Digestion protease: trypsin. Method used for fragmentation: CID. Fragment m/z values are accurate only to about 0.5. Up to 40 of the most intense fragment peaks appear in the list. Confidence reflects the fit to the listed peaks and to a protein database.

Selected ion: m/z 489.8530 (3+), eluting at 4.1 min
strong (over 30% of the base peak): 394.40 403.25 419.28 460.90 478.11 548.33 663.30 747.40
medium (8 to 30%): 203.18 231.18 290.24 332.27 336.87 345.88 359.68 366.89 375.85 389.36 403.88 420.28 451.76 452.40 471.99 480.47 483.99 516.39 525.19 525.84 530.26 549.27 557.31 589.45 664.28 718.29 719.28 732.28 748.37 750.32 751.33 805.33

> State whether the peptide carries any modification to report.
Yes. To report: carbamidomethylation on C5.

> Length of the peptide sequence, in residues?
The peptide is 12 residues long.

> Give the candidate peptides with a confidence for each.
GFHSC[+57.0215]ESDEEDR [99%]

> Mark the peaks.
y2 = 290.24 | y5++ = 332.27 | b6++ = 359.68 | y6++ = 375.85 | b7-H2O++ = 394.40 | b7++ = 403.25 | y3 = 419.28 | y3 13C = 420.28 | b8-H2O++ = 451.76 | b8++ = 460.90 | prec-H2O+++ = 483.99 | b9-H2O++ = 516.39 | b9++ = 525.19 | y4-H2O = 530.26 | y4 = 548.33 | y4 13C = 549.27 | y5 = 663.30 | y5 13C = 664.28 | b6 = 718.29 | b6 13C = 719.28 | y6 = 750.32 | y6 13C = 751.33 | b7 = 805.33

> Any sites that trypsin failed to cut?
Zero.

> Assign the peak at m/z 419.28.
m/z 419.28 is y3: the last 3 residues (EDR), charge 1+.

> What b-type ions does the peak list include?
b6, b7, b8 and b9.

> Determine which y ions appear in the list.
y2, y3, y4, y5 and y6.